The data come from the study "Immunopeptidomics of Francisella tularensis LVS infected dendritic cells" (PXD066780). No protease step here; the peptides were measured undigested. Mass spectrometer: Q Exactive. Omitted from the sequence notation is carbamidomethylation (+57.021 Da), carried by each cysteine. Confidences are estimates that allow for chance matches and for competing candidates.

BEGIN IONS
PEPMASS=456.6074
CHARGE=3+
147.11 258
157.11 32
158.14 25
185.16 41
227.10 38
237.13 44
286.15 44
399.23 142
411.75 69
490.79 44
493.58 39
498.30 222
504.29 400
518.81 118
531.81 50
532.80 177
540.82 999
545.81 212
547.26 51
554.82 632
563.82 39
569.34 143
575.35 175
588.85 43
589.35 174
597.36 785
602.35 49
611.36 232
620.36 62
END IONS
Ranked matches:
- RELVAPRANTLK (0.99)
Modified residues: none | Chemical formula: C59H106N20O17 | Calculated monoisotopic mass: 1366.8045 Da | Matched intensity: 60% | Bond coverage: 8 of 11 | Protein match: Epididymis-specific alpha-mannosidase (Man2b2, O54782) | Position in protein: 565-576 | Species: Mus musculus | Measured neutral mass: 1366.800 Da
Peak labels:
147.11 y(1)
286.15 b(2)
399.23 b(3)
411.75 b(7)^2
498.30 b(4)
504.29 b(9)^2
545.81 b(10)-H2O^2
554.82 b(10)^2
569.34 b(5)
597.36 y(11)-H2O^2
602.35 b(11)-H2O^2
611.36 b(11)^2